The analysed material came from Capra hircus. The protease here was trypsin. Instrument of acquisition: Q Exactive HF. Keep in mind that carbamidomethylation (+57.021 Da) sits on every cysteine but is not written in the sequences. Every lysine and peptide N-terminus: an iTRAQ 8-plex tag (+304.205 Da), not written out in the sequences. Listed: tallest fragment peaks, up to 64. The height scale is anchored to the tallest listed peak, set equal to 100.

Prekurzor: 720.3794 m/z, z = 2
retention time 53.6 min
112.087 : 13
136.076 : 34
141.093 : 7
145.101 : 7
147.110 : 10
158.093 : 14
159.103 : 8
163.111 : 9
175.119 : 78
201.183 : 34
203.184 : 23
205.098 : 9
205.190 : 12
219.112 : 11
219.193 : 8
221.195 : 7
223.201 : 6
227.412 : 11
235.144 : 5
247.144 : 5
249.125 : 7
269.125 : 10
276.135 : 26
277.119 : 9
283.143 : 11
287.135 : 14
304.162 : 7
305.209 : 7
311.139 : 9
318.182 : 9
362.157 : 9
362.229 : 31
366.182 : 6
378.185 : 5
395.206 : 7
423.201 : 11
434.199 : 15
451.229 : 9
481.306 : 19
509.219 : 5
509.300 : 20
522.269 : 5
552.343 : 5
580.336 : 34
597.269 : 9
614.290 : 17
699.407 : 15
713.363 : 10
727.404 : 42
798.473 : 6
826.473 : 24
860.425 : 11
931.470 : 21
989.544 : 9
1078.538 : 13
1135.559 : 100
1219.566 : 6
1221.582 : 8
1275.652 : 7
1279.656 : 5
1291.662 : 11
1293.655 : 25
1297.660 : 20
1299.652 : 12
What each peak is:
- 175.119: y_1
- 304.162: y_2
- 451.229: y_3
- 614.290: y_4
- 713.363: y_5
- 860.425: y_6
- 931.470: y_7
- 1078.538: y_8
- 362.229: b_1
- 509.300: b_2
- 580.336: b_3
- 727.404: b_4
- 826.473: b_5
- 989.544: b_6
- 158.093: y_1-17
- 287.135: y_2-17
- 434.199: y_3-17
- 597.269: y_4-17
- 481.306: a_2
- 552.343: a_3
- 699.407: a_4
- 219.112: int. FA
- 247.144: int. FV
- 249.125: int. FE-28
- 277.119: int. FE
- 283.143: int. YF-28
- 311.139: int. YF
- 318.182: int. AFV
- 366.182: int. FAF
- 112.087: immonium R-17
- 136.076: immonium Y
- 305.209: intact tag
Candidate: GFAFVYFER
Est. probability: 0.99
Calculated monoisotopic mass: 1438.7552 Da
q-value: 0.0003
Protein match: RRM domain-containing protein (A0A8C2Y0L7)
Protein positions: 160-168
Organism: Capra hircus
Residues whose order the peaks leave open: none